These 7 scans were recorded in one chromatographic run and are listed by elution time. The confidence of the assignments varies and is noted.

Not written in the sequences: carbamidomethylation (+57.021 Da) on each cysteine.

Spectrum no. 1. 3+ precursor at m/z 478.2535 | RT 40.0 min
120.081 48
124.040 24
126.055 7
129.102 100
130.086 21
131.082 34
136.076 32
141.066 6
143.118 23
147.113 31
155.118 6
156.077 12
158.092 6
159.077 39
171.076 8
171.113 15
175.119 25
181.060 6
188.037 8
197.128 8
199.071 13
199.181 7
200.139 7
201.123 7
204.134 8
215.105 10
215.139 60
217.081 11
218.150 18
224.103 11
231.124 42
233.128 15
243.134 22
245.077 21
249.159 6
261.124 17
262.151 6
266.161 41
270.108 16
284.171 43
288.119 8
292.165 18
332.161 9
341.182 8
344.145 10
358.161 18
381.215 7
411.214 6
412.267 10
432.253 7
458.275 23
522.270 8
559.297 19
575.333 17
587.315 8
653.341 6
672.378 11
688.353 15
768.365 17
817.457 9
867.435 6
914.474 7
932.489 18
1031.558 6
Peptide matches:
1) IESAVDEIYKHK selected as M+1 [very high]
Backbone bonds with an ion: 8 of 11
Ion assignments:
- y1-H2O, 129.10
- y1-NH3, 130.09
- Imm-Y, 136.08
- y1, 147.11
- a2, 215.14
- b2, 243.13
- y2-H2O, 266.16
- internal ESA-H2O, 270.11
- y2, 284.17
- internal ESA, 288.12
- internal VDE, 344.15
- internal DEI, 358.16
- y3, 412.27
- y4, 575.33
- y6, 817.46
- y7-H2O, 914.47
- y7, 932.49
- y8, 1031.56

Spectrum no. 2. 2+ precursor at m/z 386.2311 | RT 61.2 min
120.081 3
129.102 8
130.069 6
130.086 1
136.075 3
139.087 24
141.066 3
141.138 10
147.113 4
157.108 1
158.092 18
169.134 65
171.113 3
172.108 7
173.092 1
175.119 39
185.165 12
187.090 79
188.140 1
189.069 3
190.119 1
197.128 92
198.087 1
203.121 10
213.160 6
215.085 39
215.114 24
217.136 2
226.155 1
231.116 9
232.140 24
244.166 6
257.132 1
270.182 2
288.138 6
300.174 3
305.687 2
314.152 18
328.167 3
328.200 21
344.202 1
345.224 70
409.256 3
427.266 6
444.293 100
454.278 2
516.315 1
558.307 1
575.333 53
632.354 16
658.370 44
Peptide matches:
1) [Delta:H(2)C(2)]-LGMVLGR [high]
Backbone bonds with an ion: 6 of 6
Ion assignments:
- y1-H2O, 157.11
- y1-NH3, 158.09
- a2, 169.13
- internal LG, 171.11
- y1, 175.12
- internal VL-CO, 185.17
- internal GM, 189.07
- b2, 197.13
- internal MV-CO, 203.12
- internal VL, 213.16
- y2-NH3, 215.11
- internal MV, 231.12
- y2, 232.14
- internal VLG, 270.18
- internal GMV, 288.14
- a3, 300.17
- b3, 328.17
- y3-NH3, 328.20
- internal MVL, 344.20
- y3, 345.22
- y4-NH3, 427.27
- y4, 444.29
- y5-NH3, 558.31
- y5, 575.33
- y6, 632.35

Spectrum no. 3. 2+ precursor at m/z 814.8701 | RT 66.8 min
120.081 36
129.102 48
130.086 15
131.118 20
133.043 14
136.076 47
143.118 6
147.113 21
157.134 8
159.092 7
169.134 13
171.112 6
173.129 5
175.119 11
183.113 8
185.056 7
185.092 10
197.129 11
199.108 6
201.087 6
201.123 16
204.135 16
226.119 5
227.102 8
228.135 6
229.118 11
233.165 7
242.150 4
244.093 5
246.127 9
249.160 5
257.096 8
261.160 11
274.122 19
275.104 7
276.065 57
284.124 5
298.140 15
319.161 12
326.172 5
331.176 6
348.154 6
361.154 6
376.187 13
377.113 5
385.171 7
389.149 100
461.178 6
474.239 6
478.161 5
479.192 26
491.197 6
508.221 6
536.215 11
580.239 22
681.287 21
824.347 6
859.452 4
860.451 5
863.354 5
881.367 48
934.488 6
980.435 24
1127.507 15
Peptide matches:
1) ICDLFVGE[Methyl]TTCDGK [high]
Backbone bonds with an ion: 12 of 13
Ion assignments:
- Imm-F, 120.08
- y1-H2O, 129.10
- y1-NH3, 130.09
- Imm-C(cam), 133.04
- y1, 147.11
- internal GE[Methyl], 201.09
- internal DL-CO, 201.12
- y2, 204.14
- internal DL, 229.12
- internal LF-CO, 233.17
- a2, 246.13
- internal LF, 261.16
- b2, 274.12
- internal CD, 276.07
- y3, 319.16
- a3, 361.15
- internal DLF, 376.19
- internal TCD, 377.11
- b3, 389.15
- y4-H2O, 461.18
- internal TTCD, 478.16
- y4, 479.19
- internal CDLF, 536.22
- y5, 580.24
- y6, 681.29
- y7, 824.35
- y8-H2O, 863.35
- y8, 881.37
- y9, 980.44
- y10, 1127.51

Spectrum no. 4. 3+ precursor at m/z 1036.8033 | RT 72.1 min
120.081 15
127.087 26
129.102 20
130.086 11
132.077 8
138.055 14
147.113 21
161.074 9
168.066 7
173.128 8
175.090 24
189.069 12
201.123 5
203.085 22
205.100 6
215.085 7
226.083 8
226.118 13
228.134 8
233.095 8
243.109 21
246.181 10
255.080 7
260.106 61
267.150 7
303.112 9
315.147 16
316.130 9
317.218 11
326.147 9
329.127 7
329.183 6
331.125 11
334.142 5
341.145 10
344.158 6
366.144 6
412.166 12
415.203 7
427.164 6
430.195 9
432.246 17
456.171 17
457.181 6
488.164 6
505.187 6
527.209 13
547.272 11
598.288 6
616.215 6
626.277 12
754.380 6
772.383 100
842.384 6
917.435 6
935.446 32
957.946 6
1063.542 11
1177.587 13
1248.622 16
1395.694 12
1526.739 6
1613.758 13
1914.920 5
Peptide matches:
1) AMGMNQTMTVQSDVSMFANKYPQDDAVK selected as M+1 [very high]
Backbone bonds with an ion: 17 of 27
Ion assignments:
- Imm-F, 120.08
- y1-H2O, 129.10
- y1-NH3, 130.09
- y1, 147.11
- internal MG-CO, 161.07
- internal TV-CO, 173.13
- a2, 175.09
- internal MG, 189.07
- internal TV, 201.12
- b2, 203.09
- internal TM-CO, 205.10
- internal TM-H2O, 215.09
- internal PQ, 226.12
- internal VQ, 228.13
- internal TM, 233.10
- internal NQ, 243.11
- y2, 246.18
- b3, 260.11
- internal GMN, 303.11
- internal TMT-H2O, 316.13
- y3, 317.22
- internal NQT-H2O, 326.15
- internal TVQ, 329.18
- internal QSD, 331.13
- internal TMT, 334.14
- internal PQD, 341.15
- internal NQT, 344.16
- internal VQSD, 430.20
- y4, 432.25
- internal PQDD, 456.17
- b5-NH3, 488.16
- b5, 505.19
- internal PQDDA, 527.21
- y5, 547.27
- b6-NH3, 616.22
- internal PQDDAV, 626.28
- y7-H2O, 754.38
- y7, 772.38
- y8-H2O, 917.44
- y8, 935.45
- y17++, 957.95
- y9, 1063.54
- y10, 1177.59
- y11, 1248.62
- y12, 1395.69
- y13, 1526.74
- y14, 1613.76

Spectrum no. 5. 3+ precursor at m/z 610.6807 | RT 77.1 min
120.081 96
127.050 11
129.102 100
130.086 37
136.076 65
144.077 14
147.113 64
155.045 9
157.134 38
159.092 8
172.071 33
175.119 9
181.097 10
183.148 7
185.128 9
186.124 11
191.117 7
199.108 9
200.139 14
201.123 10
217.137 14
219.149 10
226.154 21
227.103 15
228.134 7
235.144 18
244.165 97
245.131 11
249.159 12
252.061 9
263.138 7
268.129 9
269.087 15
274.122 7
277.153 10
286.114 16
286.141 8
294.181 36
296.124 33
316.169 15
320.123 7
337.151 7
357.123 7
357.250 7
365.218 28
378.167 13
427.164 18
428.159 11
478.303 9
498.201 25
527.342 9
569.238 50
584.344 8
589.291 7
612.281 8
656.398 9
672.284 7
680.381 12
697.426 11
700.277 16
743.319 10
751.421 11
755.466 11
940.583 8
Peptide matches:
1) NGNIYVDLGKVEGLLPK selected as M+1 [very high]
Backbone bonds with an ion: 9 of 16
Ion assignments:
- y1-H2O, 129.10
- y1-NH3, 130.09
- Imm-Y, 136.08
- a2, 144.08
- y1, 147.11
- b2-NH3, 155.05
- b2, 172.07
- y2-H2O, 226.15
- y2, 244.17
- b3-NH3, 269.09
- b3, 286.11
- internal DLG, 286.14
- y3, 357.25
- internal YVD, 378.17
- y10++, 527.34
- y6, 656.40
- y7, 755.47
- y9, 940.58

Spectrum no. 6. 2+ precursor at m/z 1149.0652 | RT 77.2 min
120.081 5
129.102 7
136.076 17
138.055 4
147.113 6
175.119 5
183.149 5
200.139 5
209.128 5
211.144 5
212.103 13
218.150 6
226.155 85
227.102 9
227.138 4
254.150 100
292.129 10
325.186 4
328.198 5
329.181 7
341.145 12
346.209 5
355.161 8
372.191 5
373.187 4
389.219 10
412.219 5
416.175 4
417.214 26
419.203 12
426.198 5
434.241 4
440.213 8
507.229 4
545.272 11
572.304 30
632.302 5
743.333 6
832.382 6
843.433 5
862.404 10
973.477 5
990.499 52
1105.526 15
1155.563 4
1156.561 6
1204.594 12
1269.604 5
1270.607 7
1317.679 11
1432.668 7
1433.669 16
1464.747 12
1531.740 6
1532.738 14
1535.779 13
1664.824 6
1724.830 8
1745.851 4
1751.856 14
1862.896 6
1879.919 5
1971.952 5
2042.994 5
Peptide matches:
1) IPNPENVVYNYPFQLSGGMR selected as M+2 [low]
2) IPNPEN[Deamidated]VVYNYPFQLSGGMR selected as M+1 [low]
3) IPNPENVVYN[Deamidated]YPFQLSGGMR selected as M+1 [very low]
Either deamidation, or the instrument picked a heavier isotope.
Ion assignments (first sequence):
- Imm-F, 120.08
- Imm-Y, 136.08
- y1, 175.12
- a2, 183.15
- b2, 211.14
- b3, 325.19
- y5, 507.23
- y10, 1155.56
- y10 M+1, 1156.56
- y11, 1269.60
- y11 M+1, 1270.61
- y12, 1432.67
- y12 M+1, 1433.67
- y13, 1531.74
- y13 M+1, 1532.74
- b18-H2O, 1971.95

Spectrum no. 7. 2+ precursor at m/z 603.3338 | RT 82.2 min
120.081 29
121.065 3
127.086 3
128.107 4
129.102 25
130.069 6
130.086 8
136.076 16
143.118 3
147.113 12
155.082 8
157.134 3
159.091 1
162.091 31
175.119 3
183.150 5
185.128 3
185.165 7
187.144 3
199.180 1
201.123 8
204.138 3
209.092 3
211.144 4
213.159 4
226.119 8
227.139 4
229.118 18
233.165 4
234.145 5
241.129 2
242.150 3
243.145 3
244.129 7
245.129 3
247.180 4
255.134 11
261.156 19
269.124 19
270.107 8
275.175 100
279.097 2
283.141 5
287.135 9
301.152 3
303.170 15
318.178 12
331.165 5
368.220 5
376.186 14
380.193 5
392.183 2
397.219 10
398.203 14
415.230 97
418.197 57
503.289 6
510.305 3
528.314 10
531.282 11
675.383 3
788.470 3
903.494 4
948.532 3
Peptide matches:
1) [Delta:H(2)C(2)]-YLDLFLPGNK [high]
Backbone bonds with an ion: 8 of 9
Ion assignments:
- Imm-F, 120.08
- internal PG-CO, 127.09
- y1-H2O, 129.10
- y1-NH3, 130.09
- Imm-Y, 136.08
- y1, 147.11
- internal PG, 155.08
- a1, 162.09
- internal LP-CO, 183.15
- internal LD-CO, 201.12
- internal LP, 211.14
- internal LD, 229.12
- y2-H2O, 243.15
- y2-NH3, 244.13
- y2, 261.16
- internal PGN, 269.12
- a2, 275.18
- y3-NH3, 301.15
- b2, 303.17
- y3, 318.18
- internal DLF, 376.19
- y4-H2O, 397.22
- y4-NH3, 398.20
- y4, 415.23
- b3, 418.20
- a4, 503.29
- y5, 528.31
- b4, 531.28
- y6, 675.38
- y7, 788.47
- y8, 903.49

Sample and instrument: The specimen is from Treponema denticola ATCC 35405. Conditions of this sample: strain: ATCC 35405. Cleaved with trypsin. The spectra were recorded on Q Exactive.